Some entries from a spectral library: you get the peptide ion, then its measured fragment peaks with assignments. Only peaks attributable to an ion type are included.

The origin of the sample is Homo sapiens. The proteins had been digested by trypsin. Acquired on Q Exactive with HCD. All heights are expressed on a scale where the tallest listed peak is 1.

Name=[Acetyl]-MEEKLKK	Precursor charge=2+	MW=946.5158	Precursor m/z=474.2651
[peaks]
  [102.055,0.158] "imm E"
  [104.053,0.309] "imm M"
  [129.102,1.000] "y1-H2O"
  [130.086,0.325] "y1-NH3"
  [146.063,0.443] "a1"
  [147.113,0.625] "y1"
  [174.058,0.245] "b1"
  [240.134,0.055] "internal EK-H2O"
  [242.186,0.152] "internal KL"
  [257.196,0.027] "y2-H2O"
  [258.145,0.042] "internal EK"
  [259.092,0.054] "internal EE"
  [275.207,0.095] "y2"
  [303.101,0.096] "b2"
  [370.282,0.026] "y3-H2O"
  [371.229,0.024] "internal EKL"
  [378.734,0.172] "y6-H2O 2+"
  [388.290,0.087] "y3"
  [432.144,0.042] "b3"
  [500.270,0.126] "internal EEKL"
  [516.386,0.079] "y4"
  [560.237,0.023] "b4"
  [645.427,0.143] "y5"
  [655.311,0.063] "b5-H2O"
  [673.320,0.145] "b5"
  [756.458,0.117] "y6-H2O"
  [774.470,0.367] "y6"
  [801.418,0.024] "b6"
Certainty: very high

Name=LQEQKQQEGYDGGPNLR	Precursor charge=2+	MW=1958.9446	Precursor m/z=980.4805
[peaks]
  [175.119,0.181] "y1"
  [225.123,0.076] "b2-NH3"
  [242.150,0.348] "b2"
  [257.160,0.082] "internal QK"
  [258.108,0.159] "internal QE"
  [368.193,0.051] "internal EQK-H2O"
  [371.191,0.163] "b3"
  [386.166,0.052] "internal QEQ"
  [386.203,0.061] "internal EQK"
  [499.250,0.165] "b4"
  [499.297,0.119] "y4"
  [556.318,0.088] "y5"
  [613.340,1.000] "y6"
  [627.345,0.173] "b5"
  [728.366,0.239] "y7"
  [731.356,0.235] "y13 2+"
  [737.392,0.123] "b6-H2O"
  [738.379,0.081] "b6-NH3"
  [755.402,0.294] "b6"
  [786.380,0.098] "y14-H2O 2+"
  [786.874,0.157] "y14-NH3 2+"
  [795.383,0.175] "y14 2+"
  [850.901,0.145] "y15-H2O 2+"
  [859.907,0.277] "y15 2+"
  [883.461,0.138] "b7"
  [891.430,0.115] "y8"
  [914.928,0.075] "y16-H2O 2+"
  [915.421,0.117] "y16-NH3 2+"
  [923.932,0.078] "y16 2+"
  [948.450,0.644] "y9"
  [971.471,0.171] "prec-H2O 2+"
  [971.966,0.568] "prec-NH3 2+"
  [1012.500,0.142] "b8"
  [1059.483,0.055] "y10-H2O"
  [1077.492,0.485] "y10"
  [1187.537,0.074] "y11-H2O"
  [1188.526,0.181] "y11-NH3"
  [1205.551,0.571] "y11"
  [1315.604,0.106] "y12-H2O"
  [1316.585,0.283] "y12-NH3"
  [1330.582,0.068] "b11-NH3"
  [1333.608,0.775] "y12"
  [1347.611,0.204] "b11"
  [1461.704,0.335] "y13"
  [1589.760,0.082] "y14"
  [1718.806,0.156] "y15"
Certainty: very high

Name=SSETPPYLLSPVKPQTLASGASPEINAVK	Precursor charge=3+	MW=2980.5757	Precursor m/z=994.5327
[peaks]
  [102.055,0.135] "imm E"
  [129.102,0.397] "y1-H2O"
  [136.076,0.132] "imm Y"
  [147.076,0.121] "a2"
  [147.113,0.146] "y1"
  [157.061,0.140] "b2-H2O"
  [175.071,0.262] "b2"
  [185.092,0.119] "internal SP"
  [213.087,0.163] "internal ET-H2O"
  [226.119,0.167] "internal PQ"
  [231.098,0.174] "internal ET"
  [246.181,0.103] "y2"
  [284.160,0.109] "internal SPV"
  [286.103,0.429] "b3-H2O"
  [304.114,0.224] "b3"
  [317.218,0.103] "y3"
  [325.223,0.247] "internal PVK"
  [327.165,0.112] "internal PQT"
  [358.176,0.241] "internal PPY"
  [374.207,0.090] "internal PYL"
  [387.150,0.243] "b4-H2O"
  [405.161,0.339] "b4"
  [412.255,0.113] "internal SPVK"
  [431.261,0.270] "y4"
  [471.260,0.328] "internal PPYL"
  [484.203,0.147] "b5-H2O"
  [525.267,0.092] "internal PEINA"
  [544.345,0.184] "y5"
  [584.344,0.365] "internal PPYLL"
  [671.375,0.407] "internal PPYLLS"
  [762.330,0.128] "b7"
  [770.440,0.680] "y7"
  [791.924,0.258] "y16 2+"
  [855.971,0.220] "y17 2+"
  [857.475,0.435] "y8"
  [875.410,0.230] "b8"
  [928.510,0.222] "y9"
  [954.032,0.382] "y19 2+"
  [970.486,0.096] "b9-H2O"
  [985.530,0.578] "y10"
  [988.496,0.184] "b9"
  [997.547,0.423] "y20 2+"
  [1054.090,0.306] "y21 2+"
  [1072.562,0.888] "y11"
  [1075.523,0.093] "b10"
  [1110.633,0.224] "y22 2+"
  [1143.599,0.728] "y12"
  [1240.691,0.488] "y24 2+"
  [1256.685,0.195] "y13"
  [1280.708,0.128] "y25-NH3 2+"
  [1289.216,1.000] "y25 2+"
  [1357.732,0.172] "y14"
  [1582.842,0.569] "y16"
Certainty: very high

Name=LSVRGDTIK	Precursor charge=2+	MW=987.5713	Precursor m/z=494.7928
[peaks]
  [129.102,0.466] "y1-H2O"
  [130.086,0.654] "y1-NH3"
  [147.112,0.789] "y1"
  [173.128,0.055] "a2"
  [201.123,0.060] "b2"
  [260.196,0.077] "y2"
  [314.673,0.010] "b6 2+"
  [356.192,0.030] "b7-H2O 2+"
  [361.244,0.140] "y3"
  [365.197,0.035] "b7 2+"
  [394.733,0.016] "y7 2+"
  [429.245,0.014] "y8-H2O 2+"
  [438.251,0.064] "y8 2+"
  [456.292,0.054] "b4"
  [485.786,0.124] "prec-H2O 2+"
  [533.291,0.033] "y5"
  [610.329,0.016] "b6-H2O"
  [611.315,0.015] "b6-NH3"
  [628.339,0.655] "b6"
  [672.367,0.015] "y6-NH3"
  [701.392,0.151] "a7"
  [711.376,0.302] "b7-H2O"
  [729.387,1.000] "b7"
  [770.448,0.106] "y7-H2O"
  [788.459,0.050] "y7"
  [814.476,0.629] "a8"
  [824.459,0.074] "b8-H2O"
  [842.470,0.474] "b8"
  [857.476,0.023] "y8-H2O"
  [858.464,0.051] "y8-NH3"
  [875.491,0.158] "y8"
Certainty: very high